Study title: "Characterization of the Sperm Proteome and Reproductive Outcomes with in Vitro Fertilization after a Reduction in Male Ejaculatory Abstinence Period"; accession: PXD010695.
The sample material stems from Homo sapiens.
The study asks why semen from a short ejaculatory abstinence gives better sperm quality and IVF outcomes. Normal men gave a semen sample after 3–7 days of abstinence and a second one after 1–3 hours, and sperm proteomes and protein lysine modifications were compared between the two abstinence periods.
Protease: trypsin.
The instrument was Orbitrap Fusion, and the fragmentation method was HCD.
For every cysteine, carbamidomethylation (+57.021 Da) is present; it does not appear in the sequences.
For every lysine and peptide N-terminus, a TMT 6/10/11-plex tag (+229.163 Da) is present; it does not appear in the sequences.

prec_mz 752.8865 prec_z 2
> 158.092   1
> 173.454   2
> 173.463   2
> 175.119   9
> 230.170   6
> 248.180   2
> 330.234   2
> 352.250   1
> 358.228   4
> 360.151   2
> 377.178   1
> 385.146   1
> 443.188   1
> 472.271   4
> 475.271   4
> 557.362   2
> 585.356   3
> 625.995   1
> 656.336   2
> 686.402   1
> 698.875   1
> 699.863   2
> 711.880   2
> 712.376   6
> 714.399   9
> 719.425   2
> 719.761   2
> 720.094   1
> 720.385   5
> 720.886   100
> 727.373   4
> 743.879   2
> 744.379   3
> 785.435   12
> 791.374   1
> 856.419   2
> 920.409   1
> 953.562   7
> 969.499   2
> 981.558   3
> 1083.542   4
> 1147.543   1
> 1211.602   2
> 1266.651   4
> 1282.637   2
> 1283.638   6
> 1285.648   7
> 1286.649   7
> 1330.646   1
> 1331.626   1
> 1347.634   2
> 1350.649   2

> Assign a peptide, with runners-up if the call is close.
QNLEAPVM[+15.9949]SDR - confident, 99%

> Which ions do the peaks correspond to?
158.092,y(1)-17
175.119,y(1)
230.170,whole tag
330.234,a(1)
358.228,b(1)
360.151,y(3)-17
377.178,y(3)
472.271,b(2)
557.362,a(3)
585.356,b(3)
656.336,y(6)-64
686.402,a(4)
714.399,b(4)
720.886,prec-64(2+)
727.373,y(7)-64
743.879,prec-18(2+)
744.379,prec-17(2+)
785.435,b(5)
791.374,y(7)
856.419,y(8)-64
920.409,y(8)
953.562,a(7)
969.499,y(9)-64
981.558,b(7)
1083.542,y(10)-64
1147.543,y(10)
1266.651,b(10)-64
1330.646,b(10)

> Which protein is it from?
Probable inactive serine protease 37 (PRSS37, A4D1T9), residues 151 to 161.

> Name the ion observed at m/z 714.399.
The signal at m/z 714.399 is annotated b(4): the first 4 residues (QNLE), charge 1+.

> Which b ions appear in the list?
b1, b2, b3, b4, b5, b7 and b10.